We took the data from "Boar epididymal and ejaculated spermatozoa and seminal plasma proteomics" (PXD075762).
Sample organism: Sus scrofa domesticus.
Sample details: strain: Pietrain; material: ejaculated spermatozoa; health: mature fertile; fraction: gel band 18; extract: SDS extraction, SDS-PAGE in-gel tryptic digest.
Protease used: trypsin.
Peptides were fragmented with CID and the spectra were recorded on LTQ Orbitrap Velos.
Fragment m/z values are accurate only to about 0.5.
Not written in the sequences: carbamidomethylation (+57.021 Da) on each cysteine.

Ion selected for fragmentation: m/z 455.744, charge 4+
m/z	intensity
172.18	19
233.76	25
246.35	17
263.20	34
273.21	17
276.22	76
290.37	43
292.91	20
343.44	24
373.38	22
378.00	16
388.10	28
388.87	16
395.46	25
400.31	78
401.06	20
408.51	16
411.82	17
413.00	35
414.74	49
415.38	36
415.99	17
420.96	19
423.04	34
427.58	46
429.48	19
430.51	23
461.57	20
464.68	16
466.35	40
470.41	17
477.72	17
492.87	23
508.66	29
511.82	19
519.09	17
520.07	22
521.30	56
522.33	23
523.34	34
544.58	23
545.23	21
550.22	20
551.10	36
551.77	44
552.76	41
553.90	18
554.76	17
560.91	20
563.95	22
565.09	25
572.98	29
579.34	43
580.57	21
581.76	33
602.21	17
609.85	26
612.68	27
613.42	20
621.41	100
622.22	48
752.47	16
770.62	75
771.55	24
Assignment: DGHRIPVFKPSGEGPAR (0.99)
Modified residues: none
Molecular formula: C80H126N26O23
Monoisotopic mass: 1818.9489 Da
Precursor neutral mass: 1818.947 Da
Residues whose order the peaks leave open: D1-R4, F8-K9, P10-E13, A16-R17
Fragment annotation:
233.76: b4++
246.35: y2
290.37: b5++
343.44: y3
400.31: y4
414.74: y12+++
466.35: b4
523.34: y10++
572.98: y11++
579.34: b5
621.41: y12++
770.62: y8
771.55: y8 isotope